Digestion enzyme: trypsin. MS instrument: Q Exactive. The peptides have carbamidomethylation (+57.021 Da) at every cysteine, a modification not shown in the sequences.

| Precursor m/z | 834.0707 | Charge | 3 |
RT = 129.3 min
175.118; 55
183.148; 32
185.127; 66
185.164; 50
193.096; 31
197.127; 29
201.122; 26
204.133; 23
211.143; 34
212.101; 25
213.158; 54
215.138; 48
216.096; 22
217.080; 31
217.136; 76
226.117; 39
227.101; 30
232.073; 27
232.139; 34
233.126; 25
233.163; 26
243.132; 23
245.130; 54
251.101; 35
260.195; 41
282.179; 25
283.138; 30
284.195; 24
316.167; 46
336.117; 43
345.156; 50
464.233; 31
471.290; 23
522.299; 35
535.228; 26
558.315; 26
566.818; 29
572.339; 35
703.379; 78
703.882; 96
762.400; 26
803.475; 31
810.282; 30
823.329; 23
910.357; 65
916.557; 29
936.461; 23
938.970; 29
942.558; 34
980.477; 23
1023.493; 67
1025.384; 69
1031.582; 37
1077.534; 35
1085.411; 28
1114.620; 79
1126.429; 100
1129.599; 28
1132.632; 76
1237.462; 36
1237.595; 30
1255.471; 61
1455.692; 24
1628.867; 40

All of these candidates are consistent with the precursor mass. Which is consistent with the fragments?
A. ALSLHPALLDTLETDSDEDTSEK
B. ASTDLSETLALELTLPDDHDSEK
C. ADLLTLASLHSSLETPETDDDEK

Option A, ALSLHPALLDTLETDSDEDTSEK. Match counts for b and y ions: 13 for A, 0 for B and 0 for C.

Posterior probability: 99%
Assigned peaks: y4 at 464.233; y7 at 823.329; y8 at 910.357; y9 at 1025.384; y10 at 1126.429; y11 at 1255.471; b2 at 185.127; b5 at 522.299; b8 at 803.475; b9 at 916.557; b10 at 1031.582; b11 at 1132.632; b11(2+) at 566.818; y11-H2O at 1237.462; b11-H2O at 1114.620; internal PAL at 282.179